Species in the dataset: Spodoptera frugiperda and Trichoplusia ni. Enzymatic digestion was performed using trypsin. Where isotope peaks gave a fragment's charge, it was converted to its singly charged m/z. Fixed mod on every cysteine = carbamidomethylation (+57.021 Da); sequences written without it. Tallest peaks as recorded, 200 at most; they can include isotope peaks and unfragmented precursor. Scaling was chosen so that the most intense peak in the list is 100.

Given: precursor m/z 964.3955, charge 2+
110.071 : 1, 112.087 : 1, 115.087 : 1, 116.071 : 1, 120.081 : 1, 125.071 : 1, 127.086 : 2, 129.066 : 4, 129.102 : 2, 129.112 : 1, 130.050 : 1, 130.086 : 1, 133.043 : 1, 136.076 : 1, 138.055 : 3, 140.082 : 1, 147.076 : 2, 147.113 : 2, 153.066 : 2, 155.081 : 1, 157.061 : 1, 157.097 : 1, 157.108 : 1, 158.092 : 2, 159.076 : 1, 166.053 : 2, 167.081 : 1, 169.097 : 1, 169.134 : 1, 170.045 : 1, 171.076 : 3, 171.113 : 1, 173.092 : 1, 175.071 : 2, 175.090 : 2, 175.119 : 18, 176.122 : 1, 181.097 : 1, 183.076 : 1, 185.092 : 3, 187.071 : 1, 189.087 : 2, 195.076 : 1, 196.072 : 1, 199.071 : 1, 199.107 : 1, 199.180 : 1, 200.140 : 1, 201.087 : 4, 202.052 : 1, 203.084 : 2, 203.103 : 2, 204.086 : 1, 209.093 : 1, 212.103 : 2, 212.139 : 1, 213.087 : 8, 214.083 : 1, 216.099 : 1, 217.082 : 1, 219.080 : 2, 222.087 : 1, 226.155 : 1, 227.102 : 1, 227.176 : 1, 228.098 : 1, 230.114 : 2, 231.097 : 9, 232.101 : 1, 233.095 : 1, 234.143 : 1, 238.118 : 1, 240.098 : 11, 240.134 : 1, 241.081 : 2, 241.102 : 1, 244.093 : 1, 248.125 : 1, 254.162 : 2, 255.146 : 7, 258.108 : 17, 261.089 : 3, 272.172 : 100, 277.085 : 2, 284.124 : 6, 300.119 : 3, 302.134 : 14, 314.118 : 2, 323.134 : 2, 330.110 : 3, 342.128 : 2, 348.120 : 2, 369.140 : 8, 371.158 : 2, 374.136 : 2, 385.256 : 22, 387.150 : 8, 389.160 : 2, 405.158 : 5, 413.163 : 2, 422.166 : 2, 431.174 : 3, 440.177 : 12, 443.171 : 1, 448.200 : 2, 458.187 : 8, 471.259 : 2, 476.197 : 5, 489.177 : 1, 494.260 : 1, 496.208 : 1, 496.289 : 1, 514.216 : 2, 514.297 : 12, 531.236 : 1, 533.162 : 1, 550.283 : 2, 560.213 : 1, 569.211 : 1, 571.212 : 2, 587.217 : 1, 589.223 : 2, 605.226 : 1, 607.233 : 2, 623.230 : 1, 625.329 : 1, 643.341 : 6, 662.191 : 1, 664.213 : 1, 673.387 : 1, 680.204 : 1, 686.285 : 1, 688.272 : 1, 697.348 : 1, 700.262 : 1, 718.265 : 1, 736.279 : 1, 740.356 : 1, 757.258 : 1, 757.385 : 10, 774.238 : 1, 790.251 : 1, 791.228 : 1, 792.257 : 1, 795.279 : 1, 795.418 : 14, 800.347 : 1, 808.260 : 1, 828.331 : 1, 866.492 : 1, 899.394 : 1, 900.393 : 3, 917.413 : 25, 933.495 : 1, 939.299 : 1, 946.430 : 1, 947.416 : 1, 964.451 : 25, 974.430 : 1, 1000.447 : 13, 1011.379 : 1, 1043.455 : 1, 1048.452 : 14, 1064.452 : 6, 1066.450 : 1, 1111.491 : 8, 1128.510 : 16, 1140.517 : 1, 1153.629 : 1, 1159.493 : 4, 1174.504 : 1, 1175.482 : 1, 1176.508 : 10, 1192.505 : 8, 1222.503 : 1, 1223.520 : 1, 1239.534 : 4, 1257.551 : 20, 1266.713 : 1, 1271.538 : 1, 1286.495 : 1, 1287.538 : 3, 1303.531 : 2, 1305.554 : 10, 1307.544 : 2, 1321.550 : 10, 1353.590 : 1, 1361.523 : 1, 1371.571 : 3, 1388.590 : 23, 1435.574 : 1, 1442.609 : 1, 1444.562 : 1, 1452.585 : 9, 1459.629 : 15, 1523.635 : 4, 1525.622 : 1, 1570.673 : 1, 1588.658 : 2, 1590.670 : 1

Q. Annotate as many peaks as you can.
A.
112.087	imm. R-NH3
133.043	imm. C(cam)
147.076	a2
157.061	b2-H2O
157.108	y1-H2O
158.092	y1-NH3
171.076	ST-H2O internal
173.092	EA-CO internal
175.071	b2
175.090	AM-CO internal
175.119	y1
176.122	y1 iso1
183.076	EA-H2O internal
189.087	ST internal
201.087	EA internal
203.084	AM internal
203.103	TE-CO internal
204.086	AM internal iso1
213.087	TE-H2O internal
216.099	NE-CO internal
231.097	TE internal
232.101	TE internal iso1
233.095	ME-CO internal
244.093	NE internal
248.125	a3
254.162	y2-H2O
255.146	y2-NH3
258.108	b3-H2O
261.089	ME internal
272.172	y2
284.124	TEA-H2O internal
302.134	TEA internal
385.256	y3
387.150	b4-H2O
405.158	b4
458.187	b5-H2O
476.197	b5
496.289	y4-H2O
514.297	y4
533.162	CNEE internal
589.223	b6-H2O
607.233	b6
625.329	y5-H2O
643.341	y5
718.265	b7-H2O
736.279	b7
740.356	y6-NH3
757.385	y6
899.394	y7-H2O
900.393	y7-NH3
917.413	y7
1000.447	y8-CH4SO
1011.379	b9
1064.452	y8
1128.510	y9-CH4SO
1174.504	y9-H2O
1175.482	y9-NH3
1192.505	y9
1257.551	y10-CH4SO
1303.531	y10-H2O
1321.550	y10
1388.590	y11-CH4SO
1435.574	y11-NH3
1452.585	y11
1459.629	y12-CH4SO
1523.635	y12

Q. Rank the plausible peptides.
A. SSTEAMEQM(ox)CNEEIPR, 0.95 or SSTEAM(ox)EQMCNEEIPR, 0.05
The site of the modification is ambiguous.

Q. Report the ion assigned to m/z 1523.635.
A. At m/z 1523.635 the ion is y12, which denotes the last 12 residues (AMEQMCNEEIPR), charge 1+.

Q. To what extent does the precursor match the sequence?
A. From the calculated m/z, 964.3952, an error of +0.4 ppm follows.

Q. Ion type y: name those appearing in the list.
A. y1, y2, y3, y4, y5, y6, y7, y8, y9, y10, y11 and y12.